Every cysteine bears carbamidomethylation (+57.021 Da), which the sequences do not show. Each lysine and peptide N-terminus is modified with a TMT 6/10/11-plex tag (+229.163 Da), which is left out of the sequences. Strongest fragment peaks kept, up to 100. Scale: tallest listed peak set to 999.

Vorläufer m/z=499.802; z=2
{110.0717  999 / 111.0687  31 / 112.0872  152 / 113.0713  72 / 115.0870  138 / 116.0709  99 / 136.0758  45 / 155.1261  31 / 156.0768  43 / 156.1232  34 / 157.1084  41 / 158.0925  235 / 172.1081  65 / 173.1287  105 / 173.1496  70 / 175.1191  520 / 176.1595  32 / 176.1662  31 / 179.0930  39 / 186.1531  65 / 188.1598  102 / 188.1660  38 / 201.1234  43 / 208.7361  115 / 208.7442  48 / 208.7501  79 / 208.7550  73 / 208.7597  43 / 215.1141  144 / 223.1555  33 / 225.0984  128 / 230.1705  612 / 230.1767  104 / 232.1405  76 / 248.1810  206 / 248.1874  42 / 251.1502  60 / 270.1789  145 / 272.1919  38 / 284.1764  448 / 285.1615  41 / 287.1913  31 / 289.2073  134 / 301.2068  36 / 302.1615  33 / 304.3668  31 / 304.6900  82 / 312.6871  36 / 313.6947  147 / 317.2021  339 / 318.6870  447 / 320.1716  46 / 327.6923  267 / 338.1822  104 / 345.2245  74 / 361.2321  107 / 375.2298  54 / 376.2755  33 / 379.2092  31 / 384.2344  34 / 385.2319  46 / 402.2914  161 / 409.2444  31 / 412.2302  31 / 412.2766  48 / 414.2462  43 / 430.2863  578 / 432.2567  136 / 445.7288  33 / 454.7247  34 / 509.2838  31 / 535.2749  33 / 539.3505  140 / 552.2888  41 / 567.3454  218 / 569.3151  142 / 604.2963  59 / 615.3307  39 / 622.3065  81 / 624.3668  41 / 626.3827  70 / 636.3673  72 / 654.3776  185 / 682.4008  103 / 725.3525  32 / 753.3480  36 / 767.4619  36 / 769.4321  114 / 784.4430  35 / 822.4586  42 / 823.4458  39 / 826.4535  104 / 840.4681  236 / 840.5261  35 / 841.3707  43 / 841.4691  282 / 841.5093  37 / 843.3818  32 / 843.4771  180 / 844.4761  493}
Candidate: SLHSLGR
Confidence in the match: 99%
Modifications: only the fixed ones
Elemental formula: C40[13C]4H76N13[15N]O12
Intensity explained: 57%
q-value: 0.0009
Protein's organism: Homo sapiens
Neutral mass: 997.589 Da
Residues the ladder does not order: none
Peaks accounted for: 110.07 immonium H, 112.09 immonium R-NH3, 157.11 y1-H2O, 158.09 y1-NH3, 173.13 SL-CO internal, 175.12 y1, 201.12 SL internal, 215.11 y2-NH3, 223.16 LH-CO internal, 225.10 HS internal, 230.17 tag ion, 232.14 y2, 251.15 LH internal, 285.16 y5 2+, 289.21 a1, 317.20 b1, 318.69 b4-H2O 2+, 320.17 LHS-H2O internal, 327.69 b4 2+, 338.18 LHS internal, 345.22 y3, 375.23 b5-H2O 2+, 384.23 b5 2+, 402.29 a2, 412.28 b2-H2O, 414.25 y4-H2O, 430.29 b2, 432.26 y4, 539.35 a3, 552.29 y5-NH3, 567.35 b3, 569.32 y5, 626.38 a4, 636.37 b4-H2O, 654.38 b4, 682.40 y6, 767.46 b5

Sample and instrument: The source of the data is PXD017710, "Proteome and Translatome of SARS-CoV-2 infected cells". In terms of species, the sample is from Homo sapiens. Protease for the digest: trypsin. Instrument used: Q Exactive HF. Fragmentation used: HCD.